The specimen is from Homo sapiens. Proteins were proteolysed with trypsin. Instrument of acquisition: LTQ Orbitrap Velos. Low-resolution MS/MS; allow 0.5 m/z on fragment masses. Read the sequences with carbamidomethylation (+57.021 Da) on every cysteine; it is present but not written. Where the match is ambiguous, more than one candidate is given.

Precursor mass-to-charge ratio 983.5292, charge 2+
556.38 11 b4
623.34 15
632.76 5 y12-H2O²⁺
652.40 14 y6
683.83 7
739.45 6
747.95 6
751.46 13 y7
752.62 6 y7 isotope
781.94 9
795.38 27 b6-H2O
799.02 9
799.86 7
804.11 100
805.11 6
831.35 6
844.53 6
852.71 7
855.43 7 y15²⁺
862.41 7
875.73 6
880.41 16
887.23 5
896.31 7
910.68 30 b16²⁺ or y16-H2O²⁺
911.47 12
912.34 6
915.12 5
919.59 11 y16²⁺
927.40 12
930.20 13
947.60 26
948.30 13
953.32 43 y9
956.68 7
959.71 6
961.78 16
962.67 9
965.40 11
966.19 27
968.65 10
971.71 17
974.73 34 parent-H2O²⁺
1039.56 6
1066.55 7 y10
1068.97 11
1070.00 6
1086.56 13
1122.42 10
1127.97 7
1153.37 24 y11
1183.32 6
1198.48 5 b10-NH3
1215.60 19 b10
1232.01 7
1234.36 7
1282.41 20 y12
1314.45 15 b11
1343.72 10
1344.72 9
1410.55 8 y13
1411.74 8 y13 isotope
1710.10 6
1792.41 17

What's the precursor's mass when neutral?
Applying (m/z − 1.00728) × 2 yields 1965.044 Da.

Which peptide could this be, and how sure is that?
KQWLKESISDVGFGMLK (firm, 99%)

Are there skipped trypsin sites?
2, after K1 and K5.